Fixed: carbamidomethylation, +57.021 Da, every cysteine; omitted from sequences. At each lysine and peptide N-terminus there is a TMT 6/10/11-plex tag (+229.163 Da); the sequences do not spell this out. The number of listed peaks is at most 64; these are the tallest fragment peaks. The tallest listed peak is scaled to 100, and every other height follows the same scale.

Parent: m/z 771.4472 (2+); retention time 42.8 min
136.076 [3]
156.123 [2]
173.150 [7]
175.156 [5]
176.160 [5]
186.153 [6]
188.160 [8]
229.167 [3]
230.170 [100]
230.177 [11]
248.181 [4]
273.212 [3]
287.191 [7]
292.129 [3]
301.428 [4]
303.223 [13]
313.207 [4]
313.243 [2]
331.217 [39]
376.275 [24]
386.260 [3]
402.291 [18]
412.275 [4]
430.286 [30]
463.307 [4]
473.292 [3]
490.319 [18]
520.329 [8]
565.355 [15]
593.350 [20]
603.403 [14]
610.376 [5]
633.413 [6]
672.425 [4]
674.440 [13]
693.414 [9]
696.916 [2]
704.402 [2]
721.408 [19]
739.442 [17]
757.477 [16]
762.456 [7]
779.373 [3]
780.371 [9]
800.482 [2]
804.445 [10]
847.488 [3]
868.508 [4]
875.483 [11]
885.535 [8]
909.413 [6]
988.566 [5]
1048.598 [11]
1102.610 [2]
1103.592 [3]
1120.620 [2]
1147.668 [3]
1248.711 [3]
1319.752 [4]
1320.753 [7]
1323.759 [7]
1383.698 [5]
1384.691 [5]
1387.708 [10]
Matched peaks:
y1 376.275
y2 490.319
y3 603.403
y4 674.440
b1 331.217
b2 430.286
b3 593.350
b4 721.408
y2-NH3 473.292
y5-CH4SO 757.477
y5-NH3 804.445
y6-CH4SO 885.535
y7-CH4SO 1048.598
y8-CH4SO 1147.668
b2-H2O 412.275
b6-CH4SO 875.483
b7-CH4SO 988.566
b8-CH4SO 1102.610
a1 303.223
a2 402.291
a3 565.355
a4 693.414
parent-CH4SO^2+ 739.442
Imm-Y 136.076
whole tag 230.170
Best hit: TVYQM[+15.9949]ALNK
ID confidence: fairly confident, 90%
Formula: C63[13C]8H118N14[15N]2O19S; Monoisotopic mass: 1540.8689 Da; Share of listed intensity explained: 69%; Bond coverage: 8 of 8; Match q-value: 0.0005; Protein: SH3 and multiple ankyrin repeat domains protein 1 (Shank1, D3YZU1); Position in protein: 821-829; Organism: Mus musculus

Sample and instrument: The sample under study is from Mus musculus. Experimental condition: run type: fraction series; material: hippocampus; time: 12 months of age; extract: RIPA-insoluble fraction (8 M urea, 2% SDS); tmt mix: wild type and N40K transgenic; fraction: 29. Proteins were cut into peptides with trypsin. Acquisition: HCD on Q Exactive HF.